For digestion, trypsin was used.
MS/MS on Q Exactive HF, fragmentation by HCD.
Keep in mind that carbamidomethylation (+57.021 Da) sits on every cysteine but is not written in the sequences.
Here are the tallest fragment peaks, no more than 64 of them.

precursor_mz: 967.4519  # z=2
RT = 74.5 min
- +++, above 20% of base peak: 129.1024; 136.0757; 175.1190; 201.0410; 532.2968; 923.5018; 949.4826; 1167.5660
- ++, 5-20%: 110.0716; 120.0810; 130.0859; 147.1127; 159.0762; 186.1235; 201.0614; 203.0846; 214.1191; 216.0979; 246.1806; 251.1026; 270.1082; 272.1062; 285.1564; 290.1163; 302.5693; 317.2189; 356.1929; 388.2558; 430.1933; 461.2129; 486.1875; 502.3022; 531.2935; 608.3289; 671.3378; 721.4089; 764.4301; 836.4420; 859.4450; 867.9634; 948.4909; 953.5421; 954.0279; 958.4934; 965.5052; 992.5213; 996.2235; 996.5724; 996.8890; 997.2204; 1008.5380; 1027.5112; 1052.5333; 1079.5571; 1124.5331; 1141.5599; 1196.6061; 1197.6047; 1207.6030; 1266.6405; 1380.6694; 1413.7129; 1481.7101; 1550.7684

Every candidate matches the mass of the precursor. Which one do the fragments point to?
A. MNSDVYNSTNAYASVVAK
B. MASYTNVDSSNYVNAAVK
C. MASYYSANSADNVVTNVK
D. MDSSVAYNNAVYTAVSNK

Option B.

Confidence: confident
Peak annotations: 1167.5660 y11; 129.1024 y1-18; 136.0757 immonium Y; 502.3022 y5; 1052.5333 y10; 285.1564 int(VNA); 147.1127 y1; 290.1163 b3; 356.1929 int(VNAA); 272.1062 b3-18; 203.0846 b2; 1380.6694 y13; 1266.6405 y12; 948.4909 y9-17; 388.2558 y4; 764.4301 y7; 246.1806 y2; 317.2189 y3; 430.1933 int(TNVD); 965.5052 y9; 1481.7101 y14; 130.0859 y1-17